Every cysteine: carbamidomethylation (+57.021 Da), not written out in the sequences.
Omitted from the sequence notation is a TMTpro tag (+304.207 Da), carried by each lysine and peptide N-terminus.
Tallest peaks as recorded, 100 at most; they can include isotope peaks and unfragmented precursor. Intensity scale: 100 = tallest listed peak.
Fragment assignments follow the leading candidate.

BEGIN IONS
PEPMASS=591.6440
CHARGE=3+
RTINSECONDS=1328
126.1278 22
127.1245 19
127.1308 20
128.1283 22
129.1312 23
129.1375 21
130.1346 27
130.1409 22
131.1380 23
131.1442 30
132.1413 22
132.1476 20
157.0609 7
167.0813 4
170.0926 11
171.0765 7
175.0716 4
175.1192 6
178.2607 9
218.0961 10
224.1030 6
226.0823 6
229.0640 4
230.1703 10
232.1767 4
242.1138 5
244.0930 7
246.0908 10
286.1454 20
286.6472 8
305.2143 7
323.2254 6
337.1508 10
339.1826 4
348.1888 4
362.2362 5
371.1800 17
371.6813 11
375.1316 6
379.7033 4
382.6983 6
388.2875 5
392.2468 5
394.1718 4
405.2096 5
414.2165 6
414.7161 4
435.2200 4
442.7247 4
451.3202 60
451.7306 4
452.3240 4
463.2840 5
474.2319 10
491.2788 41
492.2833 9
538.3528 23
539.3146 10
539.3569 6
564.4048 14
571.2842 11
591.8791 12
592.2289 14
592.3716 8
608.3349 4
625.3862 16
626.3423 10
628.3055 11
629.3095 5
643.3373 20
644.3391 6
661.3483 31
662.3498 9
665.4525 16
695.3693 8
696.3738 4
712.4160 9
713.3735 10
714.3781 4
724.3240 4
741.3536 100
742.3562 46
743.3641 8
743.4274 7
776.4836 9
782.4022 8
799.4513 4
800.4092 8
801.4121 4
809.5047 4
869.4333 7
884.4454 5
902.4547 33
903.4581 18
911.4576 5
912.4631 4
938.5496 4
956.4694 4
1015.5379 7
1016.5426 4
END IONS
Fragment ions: [(451.32, "y1 +K"), (538.35, "y2 +S"), (625.39, "y3 +S"), (712.42, "y4 +S"), (799.45, "y5 +S"), (392.25, "b1 +S"), (539.31, "b2 +F"), (626.34, "b3 +S"), (713.37, "b4 +S"), (800.41, "b5 +S"), (608.33, "b3-H2O"), (695.37, "b4-H2O"), (782.40, "b5-H2O"), (869.43, "b6-H2O"), (956.47, "b7-H2O"), (305.21, "cleaved tag"), (126.13, "tag reporter"), (127.12, "tag reporter"), (127.13, "tag reporter"), (128.13, "tag reporter"), (129.13, "tag reporter"), (129.14, "tag reporter"), (130.13, "tag reporter"), (130.14, "tag reporter"), (131.14, "tag reporter"), (131.14, "tag reporter"), (132.14, "tag reporter"), (132.15, "tag reporter"), (452.32, "y1 13C"), (539.36, "y2 13C"), (696.37, "b4-H2O 13C"), (714.38, "b4 13C"), (801.41, "b5 13C")]
Suggested sequence: SFSSSSSSSSSK
Assignment confidence: 0.99
Other contenders: nothing close
Elemental formula: C61[13C]14H123N15[15N]4O29; Mass error: +0.9 ppm; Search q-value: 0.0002; Protein match: Smoothelin (Smtn, Q921U8); Organism: Mus musculus

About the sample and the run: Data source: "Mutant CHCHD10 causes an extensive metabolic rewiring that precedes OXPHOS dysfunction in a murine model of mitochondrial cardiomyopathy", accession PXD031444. The biological material was derived from Mus musculus. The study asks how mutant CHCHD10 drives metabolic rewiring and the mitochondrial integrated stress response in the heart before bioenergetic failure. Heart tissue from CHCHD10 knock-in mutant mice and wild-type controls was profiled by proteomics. Sample details: material: heart. Proteins were proteolysed with trypsin. Tandem mass spectra were obtained on Orbitrap Fusion Lumos by means of HCD fragmentation.